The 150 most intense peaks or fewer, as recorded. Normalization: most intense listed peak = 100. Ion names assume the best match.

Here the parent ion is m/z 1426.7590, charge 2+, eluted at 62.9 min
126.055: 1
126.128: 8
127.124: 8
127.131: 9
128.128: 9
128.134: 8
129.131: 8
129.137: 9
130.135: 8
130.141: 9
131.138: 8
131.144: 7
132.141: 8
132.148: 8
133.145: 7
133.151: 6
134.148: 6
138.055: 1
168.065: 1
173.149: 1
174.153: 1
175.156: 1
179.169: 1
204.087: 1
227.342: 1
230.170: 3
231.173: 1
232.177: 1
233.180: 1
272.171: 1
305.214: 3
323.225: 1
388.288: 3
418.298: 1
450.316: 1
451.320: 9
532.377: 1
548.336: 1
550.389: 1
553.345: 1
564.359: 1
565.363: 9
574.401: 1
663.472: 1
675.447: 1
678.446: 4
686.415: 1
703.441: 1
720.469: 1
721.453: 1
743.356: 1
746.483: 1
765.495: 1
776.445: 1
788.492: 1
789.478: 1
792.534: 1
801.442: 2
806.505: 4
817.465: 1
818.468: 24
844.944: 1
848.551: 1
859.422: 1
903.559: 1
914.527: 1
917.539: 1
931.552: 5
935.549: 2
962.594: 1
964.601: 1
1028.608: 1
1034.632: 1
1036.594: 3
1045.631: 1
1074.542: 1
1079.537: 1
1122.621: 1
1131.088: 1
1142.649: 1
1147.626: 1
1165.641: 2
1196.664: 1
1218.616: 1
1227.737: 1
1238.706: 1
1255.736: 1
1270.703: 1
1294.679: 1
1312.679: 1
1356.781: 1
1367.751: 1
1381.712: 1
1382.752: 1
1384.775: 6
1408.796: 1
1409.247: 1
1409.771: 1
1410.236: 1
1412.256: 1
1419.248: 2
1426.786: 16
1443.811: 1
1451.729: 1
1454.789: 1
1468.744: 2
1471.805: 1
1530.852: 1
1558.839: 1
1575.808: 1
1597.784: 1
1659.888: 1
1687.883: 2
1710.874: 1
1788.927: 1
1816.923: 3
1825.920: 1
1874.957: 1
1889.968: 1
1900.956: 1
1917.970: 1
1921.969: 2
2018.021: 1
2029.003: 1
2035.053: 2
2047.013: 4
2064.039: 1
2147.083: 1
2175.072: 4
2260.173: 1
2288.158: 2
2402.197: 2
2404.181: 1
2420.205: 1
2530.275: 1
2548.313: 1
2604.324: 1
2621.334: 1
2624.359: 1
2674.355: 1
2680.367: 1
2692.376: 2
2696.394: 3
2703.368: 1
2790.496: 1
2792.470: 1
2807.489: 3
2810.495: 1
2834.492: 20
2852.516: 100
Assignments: 126.128 reporter; 127.124 reporter; 127.131 reporter; 128.128 reporter; 128.134 reporter; 129.131 reporter; 129.137 reporter; 130.135 reporter; 130.141 reporter; 131.138 reporter; 131.144 reporter; 132.141 reporter; 132.148 reporter; 133.145 reporter; 133.151 reporter; 134.148 reporter; 305.214 whole tag; 418.298 b1; 451.320 y1; 548.336 y2-NH3; 565.363 y2; 574.401 b2; 675.447 a3; 678.446 y3; 686.415 b3-NH3; 703.441 b3; 788.492 y4-H2O; 789.478 y4-NH3; 801.442 b4-NH3; 806.505 y4; 818.468 b4; 903.559 a5; 914.527 b5-NH3; 917.539 y5-H2O; 931.552 b5; 935.549 y5; 1028.608 b6; 1036.594 y6; 1142.649 b7; 1147.626 y7-H2O; 1165.641 y7; 1227.737 a8; 1238.706 b8-NH3; 1255.736 b8; 1294.679 y8; 1356.781 a9; 1367.751 b9-NH3; 1381.712 y9; 1384.775 b9; 1443.811 a10; 1451.729 y10-NH3; 1454.789 b10-NH3; 1468.744 y10; 1471.805 b10; 1530.852 a11; 1558.839 b11; 1597.784 y11; 1659.888 a12; 1687.883 b12; 1710.874 y12; 1788.927 a13; 1816.923 b13; 1889.968 a14; 1900.956 b14-NH3; 1917.970 b14; 1921.969 y14; 2018.021 y15-NH3; 2029.003 b15-H2O; 2035.053 y15; 2047.013 b15; 2147.083 a16; 2175.072 b16; 2260.173 a17; 2288.158 b17; 2402.197 b18; 2852.516 precursor
Possible identities: {"(tmtpro)-IREDLPNLESSEETEQINK(tmtpro)": "99%"}
Explained intensity: 80% | Cleavages seen: 18 of 18 | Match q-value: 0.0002 | Order not shown by the fragments: none

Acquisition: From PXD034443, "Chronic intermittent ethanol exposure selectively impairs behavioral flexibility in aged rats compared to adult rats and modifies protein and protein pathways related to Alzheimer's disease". This sample is of Rattus norvegicus origin. Sample details: material: hippocampus; time: young adult (8 weeks old at start); tmt mix: ethanol gavage and water gavage rats; fraction: 14. The digest was prepared with trypsin. The spectra were recorded on Q Exactive HF.